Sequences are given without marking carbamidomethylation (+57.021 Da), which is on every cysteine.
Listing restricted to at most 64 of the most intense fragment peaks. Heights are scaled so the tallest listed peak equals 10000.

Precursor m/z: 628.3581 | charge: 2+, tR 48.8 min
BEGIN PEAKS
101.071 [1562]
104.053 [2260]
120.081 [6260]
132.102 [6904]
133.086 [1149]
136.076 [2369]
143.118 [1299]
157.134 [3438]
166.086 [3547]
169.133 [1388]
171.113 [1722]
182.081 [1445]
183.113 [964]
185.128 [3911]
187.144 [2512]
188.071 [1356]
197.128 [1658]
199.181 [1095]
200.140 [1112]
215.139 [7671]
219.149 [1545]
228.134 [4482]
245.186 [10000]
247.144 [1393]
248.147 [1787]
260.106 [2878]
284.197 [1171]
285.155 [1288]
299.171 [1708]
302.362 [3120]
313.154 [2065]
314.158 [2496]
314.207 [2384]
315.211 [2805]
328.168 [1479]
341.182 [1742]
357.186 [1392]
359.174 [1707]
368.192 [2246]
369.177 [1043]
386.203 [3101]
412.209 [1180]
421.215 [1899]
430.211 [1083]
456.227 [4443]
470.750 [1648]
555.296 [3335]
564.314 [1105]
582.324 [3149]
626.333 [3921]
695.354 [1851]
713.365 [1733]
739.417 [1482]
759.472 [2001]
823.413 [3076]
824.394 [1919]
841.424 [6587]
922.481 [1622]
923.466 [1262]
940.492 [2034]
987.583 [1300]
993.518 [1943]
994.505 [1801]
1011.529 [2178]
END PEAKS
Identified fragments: {"132.102": "y(1)", "245.186": "y(2)", "228.134": "b(2)", "285.155": "b(3)", "386.203": "b(4)", "582.324": "b(6)", "713.365": "b(7)", "841.424": "b(8)", "940.492": "b(9)", "1011.529": "b(10)", "368.192": "b(4)-H2O", "369.177": "b(4)-NH3", "564.314": "b(6)-H2O", "695.354": "b(7)-H2O", "823.413": "b(8)-H2O", "824.394": "b(8)-NH3", "922.481": "b(9)-H2O", "923.466": "b(9)-NH3", "993.518": "b(10)-H2O", "994.505": "b(10)-NH3", "200.140": "a(2)", "284.197": "int(VAL)", "299.171": "int(QVA)", "328.168": "int(PVM)", "359.174": "int(VMQ)", "430.211": "int(MQVA)", "456.227": "int(PVMQ)", "555.296": "int(PVMQV)", "626.333": "int(PVMQVA)", "101.071": "Q immonium", "104.053": "M immonium"}
Sequences that fit:
  LNGTPVMQVALL (firm, 99%)
Molecular formula: C56H98N14O16S
Backbone bonds with an ion: 9 of 11
Precursor neutral mass: 1254.702 Da
Termini: one end was not made by the enzyme
Order not shown by the fragments: L1-N2, P5-V6

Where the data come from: The material is from Legionella pneumophila. The enzyme used for digestion was trypsin. Note that the data were acquired on Q Exactive with HCD fragmentation.